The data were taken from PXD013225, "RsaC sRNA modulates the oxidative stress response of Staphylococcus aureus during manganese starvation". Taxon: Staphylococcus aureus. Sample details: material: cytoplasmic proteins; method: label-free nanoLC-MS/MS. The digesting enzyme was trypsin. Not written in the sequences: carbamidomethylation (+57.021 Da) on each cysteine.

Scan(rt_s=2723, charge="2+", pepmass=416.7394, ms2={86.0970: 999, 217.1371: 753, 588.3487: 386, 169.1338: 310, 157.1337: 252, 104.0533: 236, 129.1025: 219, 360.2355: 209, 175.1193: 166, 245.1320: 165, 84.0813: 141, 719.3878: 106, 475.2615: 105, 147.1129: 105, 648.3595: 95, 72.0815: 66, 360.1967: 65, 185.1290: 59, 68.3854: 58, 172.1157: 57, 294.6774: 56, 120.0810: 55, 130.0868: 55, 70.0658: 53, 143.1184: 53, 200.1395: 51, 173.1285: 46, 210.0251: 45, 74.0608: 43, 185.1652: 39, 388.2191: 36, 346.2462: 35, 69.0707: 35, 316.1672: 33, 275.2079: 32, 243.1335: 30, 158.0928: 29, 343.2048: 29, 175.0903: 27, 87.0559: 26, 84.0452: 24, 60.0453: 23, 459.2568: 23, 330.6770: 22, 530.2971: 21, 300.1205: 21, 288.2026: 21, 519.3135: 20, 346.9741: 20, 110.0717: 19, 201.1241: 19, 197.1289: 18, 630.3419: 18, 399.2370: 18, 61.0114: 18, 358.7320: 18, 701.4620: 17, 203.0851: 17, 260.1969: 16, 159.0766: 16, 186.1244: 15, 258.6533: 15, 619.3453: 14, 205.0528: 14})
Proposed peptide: IMLDGKR (near certain)
Molecular formula: C35H65N11O10S; Precursor mass error: +0.7 ppm; Intensity explained: 59%; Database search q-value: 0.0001; Protein's organism: Staphylococcus aureus; Observed mass: 831.464 Da; Order taken from the database: G5-K6
Fragment assignments:
84.0813: imm. K-NH3
86.0970: imm. L/I
104.0533: imm. M
158.0928: y1-NH3
175.1193: y1
186.1244: internal-GK
217.1371: a2
245.1320: b2
294.6774: y5 2+
360.1967: y6 2+
360.2355: y3
475.2615: y4
588.3487: y5
719.3878: y6